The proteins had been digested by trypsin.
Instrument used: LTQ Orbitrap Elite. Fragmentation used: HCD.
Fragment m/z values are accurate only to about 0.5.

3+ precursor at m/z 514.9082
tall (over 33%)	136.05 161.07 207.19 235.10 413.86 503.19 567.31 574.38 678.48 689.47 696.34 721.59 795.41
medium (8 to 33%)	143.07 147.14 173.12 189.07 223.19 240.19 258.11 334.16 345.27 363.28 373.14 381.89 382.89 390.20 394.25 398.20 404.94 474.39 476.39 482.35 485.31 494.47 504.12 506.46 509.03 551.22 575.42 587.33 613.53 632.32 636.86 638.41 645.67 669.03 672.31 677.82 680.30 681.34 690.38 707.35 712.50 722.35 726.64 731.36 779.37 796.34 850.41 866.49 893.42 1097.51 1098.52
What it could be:
* TSEKGM(ox)GFDALNEK: confident, 99%
Molecular formula: C64H103N17O25S; Calculated monoisotopic mass: 1541.7032 Da; Error: -0.3 ppm; Share of listed intensity explained: 42%; Bonds covered: 10 of 13; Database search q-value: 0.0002; Stretches of unproven order: G5-M6, A10-L11, N12-E13
Peak annotations: 147.14 y1+, 390.20 y3+, 574.38 y5+, 689.47 y6+, 893.42 y8+, 1097.51 y10+, 613.53 y11++, 677.82 y12++, 721.59 y13++, 189.07 b2+, 707.35 b7+, 258.11 y2-H2O+, 373.14 y3-NH3+, 672.31 y6-NH3+, 712.50 y13-H2O++, 632.32 b6-H2O+, 476.39 b9-H2O++, 161.07 a2+, 345.27 y6++ or b7-H2O++, 503.19 b5+ or y4+, 509.03 prec-H2O+++, 575.42 y5+ 13C, 690.38 y6+ 13C